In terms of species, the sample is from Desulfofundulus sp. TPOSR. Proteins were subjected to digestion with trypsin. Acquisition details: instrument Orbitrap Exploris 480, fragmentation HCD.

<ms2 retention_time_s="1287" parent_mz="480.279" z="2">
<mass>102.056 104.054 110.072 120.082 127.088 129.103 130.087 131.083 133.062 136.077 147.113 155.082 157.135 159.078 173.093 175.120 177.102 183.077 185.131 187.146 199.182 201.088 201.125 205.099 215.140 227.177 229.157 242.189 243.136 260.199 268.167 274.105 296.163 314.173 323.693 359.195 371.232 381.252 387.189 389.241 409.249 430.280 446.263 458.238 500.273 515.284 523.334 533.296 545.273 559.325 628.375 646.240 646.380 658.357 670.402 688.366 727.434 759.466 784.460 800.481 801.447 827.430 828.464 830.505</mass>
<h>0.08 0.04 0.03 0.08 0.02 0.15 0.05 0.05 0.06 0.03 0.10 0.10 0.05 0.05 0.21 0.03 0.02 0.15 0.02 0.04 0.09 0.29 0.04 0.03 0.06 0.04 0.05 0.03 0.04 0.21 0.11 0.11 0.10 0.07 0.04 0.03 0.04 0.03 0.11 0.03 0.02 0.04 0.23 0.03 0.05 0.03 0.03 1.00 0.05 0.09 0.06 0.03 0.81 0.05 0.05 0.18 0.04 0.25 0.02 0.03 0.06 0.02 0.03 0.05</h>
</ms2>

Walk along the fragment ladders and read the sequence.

The uncharged mass of the precursor at m/z 480.279 (2+) is 958.543 Da.

y series, reading in from the C-terminus, initial value water plus a proton (19.018):
y1 147.113: +128.095 = K
y2 260.199: +113.086 = L/I
y3 389.241: +129.042 = E
y4 446.263: +57.022 = G
y5 533.296: +87.033 = S
y6 646.380: +113.084 = L/I
y7 759.466: +113.086 = L/I
y8 830.505: +71.039 = A
Last y -> MH+ (whole peptide): 129.05 = E

In the b series, reading runs from the N-terminus and begins at a proton (1.007):
b2 201.088: +200.081 = tentatively A + E, or C + P, order unknown
b3 314.173: +113.085 = L/I

Result: EAILSGELK, 958.534 Da (calculated). These steps cannot tell L from I.

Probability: 0.99
Assignments: y5 at 533.296, y6 at 646.380, b2 at 201.088, y7 at 759.466, y4 at 446.263, a2 at 173.093, y2 at 260.199, y1-H2O at 129.103, b2-H2O at 183.077, SGE internal at 274.105, LSGE internal at 387.189, b3-H2O at 296.163, y1 at 147.113, IL-CO internal at 199.182, a1 at 102.056, b3 at 314.173, y6-H2O at 628.375, EL-CO internal at 215.140, AI-CO internal at 157.135, y8 at 830.505, y1-NH3 at 130.087, LS internal at 201.125, y6²⁺ at 323.693, IL internal at 227.177, y3-H2O at 371.232, EL internal at 243.136, y2-H2O at 242.189, y5-H2O at 515.284, y3 at 389.241, b4-H2O at 409.249, AI internal at 185.131